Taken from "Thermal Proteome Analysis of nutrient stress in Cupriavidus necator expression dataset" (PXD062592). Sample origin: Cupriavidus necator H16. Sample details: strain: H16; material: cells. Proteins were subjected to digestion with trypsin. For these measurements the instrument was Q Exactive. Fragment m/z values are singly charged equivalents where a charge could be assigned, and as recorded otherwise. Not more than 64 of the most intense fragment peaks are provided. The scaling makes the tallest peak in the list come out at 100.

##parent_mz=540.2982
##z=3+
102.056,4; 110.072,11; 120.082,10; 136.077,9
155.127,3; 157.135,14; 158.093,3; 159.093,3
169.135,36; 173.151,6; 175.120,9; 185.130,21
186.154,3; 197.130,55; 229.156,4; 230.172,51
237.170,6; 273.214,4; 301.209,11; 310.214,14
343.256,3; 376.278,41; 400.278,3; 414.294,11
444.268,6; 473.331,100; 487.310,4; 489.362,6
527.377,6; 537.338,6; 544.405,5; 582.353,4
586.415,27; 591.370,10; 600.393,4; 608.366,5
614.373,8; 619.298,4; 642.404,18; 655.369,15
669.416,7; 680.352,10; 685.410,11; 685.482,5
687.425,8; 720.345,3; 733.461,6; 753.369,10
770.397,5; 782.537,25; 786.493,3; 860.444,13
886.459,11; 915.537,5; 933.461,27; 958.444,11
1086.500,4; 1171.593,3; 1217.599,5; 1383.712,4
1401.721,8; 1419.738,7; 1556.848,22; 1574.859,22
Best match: (+229.16)-ALIDYDATLK(+229.16), carrying a calcium ion in place of two protons (+37.947 Da) at an undetermined site 0.40; alternatively anything else 0.60
Ions assigned:
136.077,imm Y
230.172,intact tag
273.214,a(1)
301.209,b(1)
376.278,y(1)
414.294,b(2)
489.362,y(2)
527.377,b(3)
642.404,b(4)
958.444,b(6)